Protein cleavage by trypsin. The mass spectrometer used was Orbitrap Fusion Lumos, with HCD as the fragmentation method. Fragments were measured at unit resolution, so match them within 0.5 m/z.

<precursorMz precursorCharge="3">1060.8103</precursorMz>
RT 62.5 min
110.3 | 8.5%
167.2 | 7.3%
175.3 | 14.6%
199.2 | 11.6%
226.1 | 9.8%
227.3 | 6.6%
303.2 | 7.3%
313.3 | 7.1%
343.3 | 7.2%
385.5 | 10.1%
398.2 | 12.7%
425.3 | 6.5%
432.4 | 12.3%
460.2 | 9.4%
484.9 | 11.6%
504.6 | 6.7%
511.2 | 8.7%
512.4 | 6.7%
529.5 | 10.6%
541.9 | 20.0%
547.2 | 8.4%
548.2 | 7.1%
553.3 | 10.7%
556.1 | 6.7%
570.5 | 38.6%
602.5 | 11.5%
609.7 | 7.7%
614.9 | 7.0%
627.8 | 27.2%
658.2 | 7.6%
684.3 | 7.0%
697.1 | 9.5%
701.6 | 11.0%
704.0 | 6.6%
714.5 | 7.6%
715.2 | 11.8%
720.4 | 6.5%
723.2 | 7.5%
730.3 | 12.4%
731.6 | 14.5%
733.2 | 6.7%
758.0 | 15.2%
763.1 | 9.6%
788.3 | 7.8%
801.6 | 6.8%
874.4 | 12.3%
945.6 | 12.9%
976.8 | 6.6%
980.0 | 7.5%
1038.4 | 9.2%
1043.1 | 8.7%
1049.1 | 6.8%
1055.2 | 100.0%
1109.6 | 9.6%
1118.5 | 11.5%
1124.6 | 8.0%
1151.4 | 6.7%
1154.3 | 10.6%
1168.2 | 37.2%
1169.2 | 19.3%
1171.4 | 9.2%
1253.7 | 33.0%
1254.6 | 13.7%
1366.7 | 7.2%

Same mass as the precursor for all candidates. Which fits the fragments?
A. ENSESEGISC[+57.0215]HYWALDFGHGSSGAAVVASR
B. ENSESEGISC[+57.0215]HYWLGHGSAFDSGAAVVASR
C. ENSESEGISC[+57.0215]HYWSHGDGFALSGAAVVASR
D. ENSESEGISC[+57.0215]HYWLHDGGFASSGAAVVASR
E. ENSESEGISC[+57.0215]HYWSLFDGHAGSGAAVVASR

E: ENSESEGISC[+57.0215]HYWSLFDGHAGSGAAVVASR. How many b and y ions match? 13 for A, 13 for B, 14 for C, 13 for D and 22 for E.

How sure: very high, 99%
Labelled peaks:
110.3  imm(H)
167.2  y3++
175.3  y1
226.1  b2-H2O
303.2  a3
432.4  y4
460.2  b4
541.9  y12++
547.2  b5
570.5  y13++
602.5  y6
627.8  y14++
658.2  b6-H2O
701.6  y15++
733.2  b7
758.0  y16++
801.6  y17++
945.6  y11
980.0  y28+++
1055.2  precursor-H2O+++
1109.6  b19-H2O++
1118.5  b19++
1124.6  y21++
1154.3  b20++
1168.2  y22++